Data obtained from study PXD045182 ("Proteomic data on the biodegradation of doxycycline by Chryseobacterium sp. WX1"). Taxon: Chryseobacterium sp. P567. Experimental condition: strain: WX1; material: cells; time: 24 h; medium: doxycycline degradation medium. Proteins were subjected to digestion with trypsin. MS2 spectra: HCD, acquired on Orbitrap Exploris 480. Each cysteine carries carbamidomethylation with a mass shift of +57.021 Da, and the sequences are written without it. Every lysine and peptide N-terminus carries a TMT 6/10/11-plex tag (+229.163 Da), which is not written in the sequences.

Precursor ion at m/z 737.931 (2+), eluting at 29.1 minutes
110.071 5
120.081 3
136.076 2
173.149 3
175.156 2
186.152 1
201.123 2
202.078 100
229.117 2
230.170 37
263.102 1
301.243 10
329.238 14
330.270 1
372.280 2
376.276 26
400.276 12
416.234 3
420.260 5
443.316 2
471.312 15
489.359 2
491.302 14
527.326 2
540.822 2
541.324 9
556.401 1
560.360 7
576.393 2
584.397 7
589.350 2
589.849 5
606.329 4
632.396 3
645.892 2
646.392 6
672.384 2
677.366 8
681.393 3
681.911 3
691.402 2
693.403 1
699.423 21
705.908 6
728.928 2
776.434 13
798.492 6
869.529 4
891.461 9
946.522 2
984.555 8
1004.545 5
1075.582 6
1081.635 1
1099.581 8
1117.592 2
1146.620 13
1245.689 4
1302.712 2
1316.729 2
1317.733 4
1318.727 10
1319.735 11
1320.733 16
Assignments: y1 (376.276), y2 (491.302), y3 (606.329), y4 (677.366), y5 (776.434), y6 (891.461), y7 (1004.545), y8 (1075.582), y9 (1146.620), b1 (329.238), b2 (400.276), b3 (471.312), b4 (584.397), b5 (699.423), b6 (798.492), b7 (869.529), b8 (984.555), b9 (1099.581), a1 (301.243), a2 (372.280), a3 (443.316), a4 (556.401), precursor-H2O++ (728.928), int(ID-CO) (201.123), int(ID) (229.117), tag ion (230.170)
First choice: VAAIDVADDK (99%)
Modified residues: only the fixed ones | Formula: C59[13C]8H113N13[15N]2O21 | Theoretical neutral mass: 1473.8445 Da | Share of listed intensity explained: 51% | Bonds covered: 9 of 9 | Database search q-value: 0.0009 | Cleavage: one end was not made by the enzyme